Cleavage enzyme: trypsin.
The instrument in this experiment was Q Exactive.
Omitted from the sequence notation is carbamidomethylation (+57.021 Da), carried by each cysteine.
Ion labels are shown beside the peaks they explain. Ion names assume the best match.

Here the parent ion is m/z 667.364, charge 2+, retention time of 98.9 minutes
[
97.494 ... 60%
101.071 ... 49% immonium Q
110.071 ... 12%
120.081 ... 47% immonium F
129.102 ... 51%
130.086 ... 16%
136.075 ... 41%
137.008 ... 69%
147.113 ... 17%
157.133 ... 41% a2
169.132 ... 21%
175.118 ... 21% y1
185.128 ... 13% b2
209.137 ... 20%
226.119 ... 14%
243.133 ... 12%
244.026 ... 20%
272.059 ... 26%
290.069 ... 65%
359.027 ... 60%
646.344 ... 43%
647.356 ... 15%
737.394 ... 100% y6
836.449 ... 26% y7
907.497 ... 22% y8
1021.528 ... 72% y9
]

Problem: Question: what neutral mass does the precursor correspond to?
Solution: (m/z − 1.00728) × 2 = 1332.713 Da.

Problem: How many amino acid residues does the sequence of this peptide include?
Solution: 12 amino acid residues.

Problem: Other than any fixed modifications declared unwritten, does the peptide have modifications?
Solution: No.

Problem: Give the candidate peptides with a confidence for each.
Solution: ALQNAVTTFVNR (firm)

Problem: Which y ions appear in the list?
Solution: y1, y6, y7, y8 and y9.

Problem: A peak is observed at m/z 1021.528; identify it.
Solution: The peak at m/z 1021.528 is the ion y9, which here means the last 9 residues (NAVTTFVNR), charge 1+.